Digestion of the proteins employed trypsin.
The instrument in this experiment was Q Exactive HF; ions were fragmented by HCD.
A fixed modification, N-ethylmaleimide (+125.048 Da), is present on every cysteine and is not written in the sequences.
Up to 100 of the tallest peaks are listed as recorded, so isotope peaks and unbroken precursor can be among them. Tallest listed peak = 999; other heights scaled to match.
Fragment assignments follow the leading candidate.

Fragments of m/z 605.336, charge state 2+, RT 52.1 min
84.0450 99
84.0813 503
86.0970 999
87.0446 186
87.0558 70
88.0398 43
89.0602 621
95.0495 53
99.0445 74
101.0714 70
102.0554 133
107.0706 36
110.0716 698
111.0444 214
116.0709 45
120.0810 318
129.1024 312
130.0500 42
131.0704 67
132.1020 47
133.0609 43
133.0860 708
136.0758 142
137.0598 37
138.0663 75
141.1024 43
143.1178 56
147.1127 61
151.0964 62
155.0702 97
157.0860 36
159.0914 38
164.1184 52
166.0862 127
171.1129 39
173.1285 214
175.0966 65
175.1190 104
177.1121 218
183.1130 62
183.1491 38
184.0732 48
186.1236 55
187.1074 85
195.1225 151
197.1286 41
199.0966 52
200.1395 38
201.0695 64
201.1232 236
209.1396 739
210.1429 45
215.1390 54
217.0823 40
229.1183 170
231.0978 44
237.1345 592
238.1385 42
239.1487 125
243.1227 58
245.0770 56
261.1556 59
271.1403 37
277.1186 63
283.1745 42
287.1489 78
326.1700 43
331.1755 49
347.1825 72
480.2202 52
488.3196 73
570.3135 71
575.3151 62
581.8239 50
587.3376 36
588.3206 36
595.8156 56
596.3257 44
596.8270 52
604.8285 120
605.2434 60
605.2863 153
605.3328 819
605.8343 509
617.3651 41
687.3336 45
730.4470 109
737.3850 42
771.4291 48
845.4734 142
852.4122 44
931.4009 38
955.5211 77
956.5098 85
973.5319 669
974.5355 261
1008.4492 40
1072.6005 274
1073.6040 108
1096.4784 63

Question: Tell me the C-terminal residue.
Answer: Arginine (R)

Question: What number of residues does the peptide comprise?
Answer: It contains 10 residues.

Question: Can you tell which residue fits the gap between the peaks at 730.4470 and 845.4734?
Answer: Gap 115.0264: aspartate (D), residue mass 115.0269.

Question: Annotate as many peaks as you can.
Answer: 175.1190 y1 +R, 488.3196 y4 +LSL, 617.3651 y5 +E, 730.4470 y6 +L, 845.4734 y7 +D, 973.5319 y8 +Q, 1072.6005 y9 +V, 237.1345 b2 +HV, 480.2202 b4 +QD, 955.5211 y8-H2O, 956.5098 y8-NH3, 347.1825 b3-H2O, 209.1396 a2, 596.3257 precursor-H2O^2, 605.3328 precursor^2, 84.0450 imm(E-H2O), 86.0970 imm(L/I), 88.0398 imm(D), 101.0714 imm(Q), 102.0554 imm(E), 110.0716 imm(H), 210.1429 a2 iso1, 238.1385 b2 iso1, 596.8270 precursor-H2O^2 iso1, 605.8343 precursor^2 iso1, 974.5355 y8 iso1, 1073.6040 y9 iso1

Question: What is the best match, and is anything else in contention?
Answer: HVQDLELSLR, probability 99%

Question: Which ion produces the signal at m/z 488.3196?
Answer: m/z 488.3196, ion y4, the last 4 residues (LSLR), charge 1+.

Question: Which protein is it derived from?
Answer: Myosin-3 (myo-3, P12844), residues 966 to 975.

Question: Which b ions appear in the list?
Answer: b2 and b4.

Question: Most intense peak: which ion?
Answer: The identity of the m/z 86.0970 peak is imm(L/I): the immonium ion of leucine or isoleucine.